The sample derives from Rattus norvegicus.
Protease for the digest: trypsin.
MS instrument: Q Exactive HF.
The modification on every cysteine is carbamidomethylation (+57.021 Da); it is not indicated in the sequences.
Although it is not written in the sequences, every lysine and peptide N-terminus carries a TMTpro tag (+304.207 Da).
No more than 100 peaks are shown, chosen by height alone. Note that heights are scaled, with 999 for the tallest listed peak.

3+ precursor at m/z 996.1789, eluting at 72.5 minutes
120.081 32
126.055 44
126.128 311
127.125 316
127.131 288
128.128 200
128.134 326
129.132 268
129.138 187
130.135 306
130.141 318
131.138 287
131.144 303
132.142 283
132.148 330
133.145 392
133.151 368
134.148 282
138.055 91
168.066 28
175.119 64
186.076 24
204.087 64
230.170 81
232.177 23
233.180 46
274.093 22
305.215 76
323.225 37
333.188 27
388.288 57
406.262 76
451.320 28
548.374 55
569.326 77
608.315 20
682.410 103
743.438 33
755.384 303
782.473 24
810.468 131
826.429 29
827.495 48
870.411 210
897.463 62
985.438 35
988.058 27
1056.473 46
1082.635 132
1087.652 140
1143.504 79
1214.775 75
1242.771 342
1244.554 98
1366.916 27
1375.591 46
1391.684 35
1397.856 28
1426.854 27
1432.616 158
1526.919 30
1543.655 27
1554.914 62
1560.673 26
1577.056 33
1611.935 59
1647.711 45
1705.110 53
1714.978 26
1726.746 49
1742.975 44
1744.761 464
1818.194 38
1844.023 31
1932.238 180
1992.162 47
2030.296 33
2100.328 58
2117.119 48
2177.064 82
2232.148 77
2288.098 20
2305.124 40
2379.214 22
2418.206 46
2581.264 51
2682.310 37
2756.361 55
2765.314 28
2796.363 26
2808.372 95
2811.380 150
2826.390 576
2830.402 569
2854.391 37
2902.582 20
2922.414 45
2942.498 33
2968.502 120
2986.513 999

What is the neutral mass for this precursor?
With 1.00728 as the proton mass, (m/z − 1.00728) × 3 = 2985.515 Da.

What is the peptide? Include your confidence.
TYLQKPSQGMTSADDFFQGTR
Estimated confidence: 99%

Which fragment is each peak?
120.081  imm F
126.128  reporter
127.125  reporter
127.131  reporter
128.128  reporter
128.134  reporter
129.132  reporter
129.138  reporter
130.135  reporter
130.141  reporter
131.138  reporter
131.144  reporter
132.142  reporter
132.148  reporter
133.145  reporter
133.151  reporter
134.148  reporter
175.119  y1
305.215  tag ion
333.188  y3
406.262  b1
569.326  b2
608.315  y5
682.410  b3
755.384  y6
782.473  a4
810.468  b4
870.411  y7
985.438  y8
1056.473  y9
1143.504  y10
1214.775  a5
1242.771  b5
1244.554  y11
1375.591  y12
1426.854  b7
1432.616  y13
1526.919  a8
1543.655  y14-NH3
1554.914  b8
1560.673  y14
1611.935  b9
1647.711  y15
1714.978  a10
1726.746  y16-H2O
1742.975  b10
1744.761  y16
1844.023  b11
2117.119  b14
2177.064  y17
2232.148  b15
2288.098  y18-NH3
2305.124  y18
2379.214  b16
2418.206  y19
2581.264  y20
2986.513  p

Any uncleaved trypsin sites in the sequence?
Count: 0.